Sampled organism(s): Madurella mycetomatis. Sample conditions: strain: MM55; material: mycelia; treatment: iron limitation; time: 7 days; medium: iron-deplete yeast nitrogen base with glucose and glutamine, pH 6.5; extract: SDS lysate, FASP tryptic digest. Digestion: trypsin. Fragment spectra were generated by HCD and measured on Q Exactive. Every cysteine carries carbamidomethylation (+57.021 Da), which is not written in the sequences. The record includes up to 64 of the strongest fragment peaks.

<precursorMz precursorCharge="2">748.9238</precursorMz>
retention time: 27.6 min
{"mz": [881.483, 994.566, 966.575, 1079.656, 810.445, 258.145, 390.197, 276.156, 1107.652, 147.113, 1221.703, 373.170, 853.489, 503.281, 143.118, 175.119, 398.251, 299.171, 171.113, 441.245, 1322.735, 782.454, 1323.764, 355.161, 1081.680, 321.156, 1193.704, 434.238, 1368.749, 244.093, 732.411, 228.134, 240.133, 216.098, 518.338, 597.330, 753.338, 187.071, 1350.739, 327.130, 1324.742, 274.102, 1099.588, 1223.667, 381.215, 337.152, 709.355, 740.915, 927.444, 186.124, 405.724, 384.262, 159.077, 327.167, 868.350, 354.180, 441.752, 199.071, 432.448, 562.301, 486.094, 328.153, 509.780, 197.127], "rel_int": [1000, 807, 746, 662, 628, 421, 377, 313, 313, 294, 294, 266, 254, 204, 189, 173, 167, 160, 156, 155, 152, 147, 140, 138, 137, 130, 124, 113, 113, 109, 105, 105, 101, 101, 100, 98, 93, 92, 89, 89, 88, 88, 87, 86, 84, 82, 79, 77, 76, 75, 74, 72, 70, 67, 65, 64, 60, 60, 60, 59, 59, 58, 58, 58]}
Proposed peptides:
1) AVARPVSEALLNEK [firm, 99%]
Mods: none; Calculated mass: 1495.8358 Da; Precursor mass error: -1.9 ppm; Species: Madurella mycetomatis; Neutral mass: 1495.833 Da; Order not fixed by the main ion series: A1-V2, A3-R4, P5-E8
Peak assignments: 881.483 b9; 994.566 b10; 966.575 a10; 1079.656 a11; 810.445 b8; 258.145 y2-H2O; 390.197 y3; 276.156 y2; 1107.652 b11; 147.113 y1; 1221.703 b12; 373.170 y3-NH3; 853.489 a9; 503.281 y4; 143.118 a2; 398.251 b4; 171.113 b2; 441.245 b9(2+); 1322.735 a13; 782.454 a8; 1193.704 a12; 244.093 int(NE); 228.134 int(LN); 216.098 int(NE-CO); 1350.739 b13; 1099.588 y10; 405.724 b8(2+); 197.127 int(PV)